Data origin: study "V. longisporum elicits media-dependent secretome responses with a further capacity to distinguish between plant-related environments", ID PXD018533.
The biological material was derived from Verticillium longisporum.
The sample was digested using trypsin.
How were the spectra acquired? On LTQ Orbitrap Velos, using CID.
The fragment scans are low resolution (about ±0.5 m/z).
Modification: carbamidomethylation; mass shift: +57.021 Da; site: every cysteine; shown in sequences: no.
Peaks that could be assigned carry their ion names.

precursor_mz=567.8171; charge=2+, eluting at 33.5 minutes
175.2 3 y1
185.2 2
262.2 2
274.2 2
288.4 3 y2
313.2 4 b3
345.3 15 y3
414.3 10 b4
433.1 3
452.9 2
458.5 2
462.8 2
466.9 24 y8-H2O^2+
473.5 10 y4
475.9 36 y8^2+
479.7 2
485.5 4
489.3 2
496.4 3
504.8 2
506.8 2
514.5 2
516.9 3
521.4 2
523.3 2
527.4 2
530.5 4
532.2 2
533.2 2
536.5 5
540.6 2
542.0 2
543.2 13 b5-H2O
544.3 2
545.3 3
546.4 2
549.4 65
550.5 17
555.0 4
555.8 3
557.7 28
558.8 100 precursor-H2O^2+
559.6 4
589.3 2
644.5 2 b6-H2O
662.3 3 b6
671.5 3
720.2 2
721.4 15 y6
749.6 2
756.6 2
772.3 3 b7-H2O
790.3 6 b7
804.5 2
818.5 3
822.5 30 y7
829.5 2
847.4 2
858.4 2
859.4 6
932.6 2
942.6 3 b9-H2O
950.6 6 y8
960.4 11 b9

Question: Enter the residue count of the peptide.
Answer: 10 residues in total.

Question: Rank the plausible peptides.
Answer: ALQTFTQGLR, 0.99

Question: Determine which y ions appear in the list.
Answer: y1, y2, y3, y4, y6, y7 and y8.